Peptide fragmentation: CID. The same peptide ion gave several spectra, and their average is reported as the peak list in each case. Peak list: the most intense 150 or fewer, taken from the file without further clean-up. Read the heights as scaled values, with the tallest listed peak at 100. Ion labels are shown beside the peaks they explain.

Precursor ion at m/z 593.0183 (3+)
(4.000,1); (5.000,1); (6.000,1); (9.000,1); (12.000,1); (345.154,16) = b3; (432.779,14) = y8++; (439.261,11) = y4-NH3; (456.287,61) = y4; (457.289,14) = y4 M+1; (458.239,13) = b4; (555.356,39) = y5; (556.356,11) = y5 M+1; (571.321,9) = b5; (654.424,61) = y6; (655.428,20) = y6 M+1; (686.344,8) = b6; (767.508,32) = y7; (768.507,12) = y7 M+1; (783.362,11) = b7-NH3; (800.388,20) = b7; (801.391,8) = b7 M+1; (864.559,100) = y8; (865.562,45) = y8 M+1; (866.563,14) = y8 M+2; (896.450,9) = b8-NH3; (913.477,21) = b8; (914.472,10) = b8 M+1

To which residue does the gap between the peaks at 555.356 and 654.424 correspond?
The residue matching the gap of 99.068 is valine (V), residue mass 99.068.

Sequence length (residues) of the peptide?
16 residues long.

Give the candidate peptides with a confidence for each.
- VNMILDNLPLVVPLAR	almost certain, 99%

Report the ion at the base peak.
The signal at m/z 864.559 corresponds to y8, namely the last 8 residues (PLVVPLAR), charge 1+.

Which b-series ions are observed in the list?
b3, b4, b5, b6, b7 and b8.